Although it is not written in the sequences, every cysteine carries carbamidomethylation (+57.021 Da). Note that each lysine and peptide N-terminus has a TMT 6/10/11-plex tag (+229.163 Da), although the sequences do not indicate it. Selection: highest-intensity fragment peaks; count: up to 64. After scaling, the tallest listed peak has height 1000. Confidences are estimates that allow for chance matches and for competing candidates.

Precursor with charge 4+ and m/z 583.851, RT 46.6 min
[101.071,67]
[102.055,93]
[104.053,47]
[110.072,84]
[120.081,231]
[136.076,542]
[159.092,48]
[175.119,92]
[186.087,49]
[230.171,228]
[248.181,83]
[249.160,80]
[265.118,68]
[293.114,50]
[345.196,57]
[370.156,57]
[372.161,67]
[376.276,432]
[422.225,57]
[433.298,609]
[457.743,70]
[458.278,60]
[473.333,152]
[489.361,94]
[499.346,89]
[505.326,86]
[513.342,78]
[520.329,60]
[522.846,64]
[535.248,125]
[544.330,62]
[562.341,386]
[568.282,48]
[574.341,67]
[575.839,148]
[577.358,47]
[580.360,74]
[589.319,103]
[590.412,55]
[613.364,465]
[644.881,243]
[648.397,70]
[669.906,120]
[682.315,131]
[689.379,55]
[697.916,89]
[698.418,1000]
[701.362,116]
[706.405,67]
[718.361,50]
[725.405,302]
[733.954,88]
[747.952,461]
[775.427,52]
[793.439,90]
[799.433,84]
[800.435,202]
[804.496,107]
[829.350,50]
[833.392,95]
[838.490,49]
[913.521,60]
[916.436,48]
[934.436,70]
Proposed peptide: DKPPLTDIGVLYEGK (99%)
Modified residues: only the fixed ones
Calculated mass: 2331.3658 Da
Bond coverage: 10 of 14
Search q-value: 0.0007
Source protein: DENN domain containing 4C (Dennd4c, A0ABK0L1E9)
Location: 95-109
Organism: Rattus norvegicus
Measured neutral mass: 2331.375 Da
Stretches of unproven order: K2-L5, T6-D7
Ion assignments: Imm-E = 102.055, Imm-Y = 136.076, whole tag = 230.171, YE-CO internal = 265.118, YE internal = 293.114, b(1) = 345.196, y(1) = 376.276, y(2) = 433.298, b(5)^2 = 505.326, y(3)-H2O = 544.330, y(3) = 562.341, b(7)^2 = 613.364, b(8)^2 = 669.906, b(9)^2 = 698.418, y(4) = 725.405, b(10)^2 = 747.952, b(11)^2 = 804.496, y(5) = 838.490

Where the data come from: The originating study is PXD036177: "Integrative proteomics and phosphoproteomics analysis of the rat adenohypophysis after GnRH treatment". Source species: Rattus norvegicus. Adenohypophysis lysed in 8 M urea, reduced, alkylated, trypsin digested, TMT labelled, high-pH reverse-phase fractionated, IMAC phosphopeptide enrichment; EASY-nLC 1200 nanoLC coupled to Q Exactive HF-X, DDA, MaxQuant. Conditions of this sample: material: adenohypophysis; multiplexed conditions: negative control and GnRH (gonadorelin) treated. Protein cleavage by trypsin. Method used for fragmentation: HCD.